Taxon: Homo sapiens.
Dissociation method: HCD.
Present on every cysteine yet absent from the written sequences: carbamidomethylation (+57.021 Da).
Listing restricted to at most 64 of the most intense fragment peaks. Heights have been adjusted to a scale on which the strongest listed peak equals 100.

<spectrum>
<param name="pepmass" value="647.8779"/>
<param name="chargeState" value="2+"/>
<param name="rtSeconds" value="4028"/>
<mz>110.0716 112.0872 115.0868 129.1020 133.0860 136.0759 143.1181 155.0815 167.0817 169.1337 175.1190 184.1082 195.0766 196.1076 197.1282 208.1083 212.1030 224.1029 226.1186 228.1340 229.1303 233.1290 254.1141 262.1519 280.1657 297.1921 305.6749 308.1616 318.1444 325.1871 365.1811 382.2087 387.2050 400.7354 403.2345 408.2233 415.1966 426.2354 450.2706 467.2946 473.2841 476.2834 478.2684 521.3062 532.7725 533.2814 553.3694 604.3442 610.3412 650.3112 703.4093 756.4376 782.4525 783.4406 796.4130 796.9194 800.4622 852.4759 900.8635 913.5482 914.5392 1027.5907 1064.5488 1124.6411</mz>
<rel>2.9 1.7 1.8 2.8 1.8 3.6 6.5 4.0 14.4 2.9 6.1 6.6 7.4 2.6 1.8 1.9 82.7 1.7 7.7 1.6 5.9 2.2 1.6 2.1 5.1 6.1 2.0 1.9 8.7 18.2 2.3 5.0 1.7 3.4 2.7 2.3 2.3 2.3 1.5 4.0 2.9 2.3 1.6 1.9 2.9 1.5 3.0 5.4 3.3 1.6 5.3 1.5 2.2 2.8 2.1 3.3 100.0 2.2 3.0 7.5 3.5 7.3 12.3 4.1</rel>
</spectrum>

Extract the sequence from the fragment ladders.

The precursor ion (m/z 647.8779, charge 2+) has a neutral mass of 1293.741 Da.

For the y series, read from the C-terminus and start from water plus a proton (19.018):
y1 175.1190: +156.1012 = R
y2 262.1519: +87.0329 = S
y4 476.2834: +214.1315 = a gap (could be L/I + T, in either order)
y5 604.3442: +128.0608 = Q
y6 703.4093: +99.0651 = V
y7 800.4622: +97.0529 = P
y8 913.5482: +113.0860 = L/I
y9 1027.5907: +114.0425 = N
y10 1124.6411: +97.0504 = P
MH+ minus the last y ion: 170.11 = a gap (could be A + V, or G + L/I, in either order)

That gives {170.11}PNLPVQ{214.1315}SR; these steps do not settle the rest. Leu and Ile weigh the same, so both are written L.

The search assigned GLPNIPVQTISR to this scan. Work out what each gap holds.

GL accounts for the 170.11 gap (calc. 170.106).
TI accounts for the 214.1315 gap (calc. 214.132).
Peptide mass: 1293.740 Da (calculated).

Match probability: 99%
Fragment assignments: 175.1190 (y1) | 262.1519 (y2) | 476.2834 (y4) | 604.3442 (y5) | 703.4093 (y6) | 800.4622 (y7) | 400.7354 (y7^2) | 913.5482 (y8) | 1027.5907 (y9) | 1124.6411 (y10) | 382.2087 (b4) | 782.4525 (y7-H2O) | 783.4406 (y7-NH3) | 365.1811 (b4-NH3) | 478.2684 (b5-NH3) | 143.1181 (a2) | 325.1871 (int LPN) | 426.2354 (int PVQT) | 521.3062 (int PNIPV) | 112.0872 (imm. R-NH3)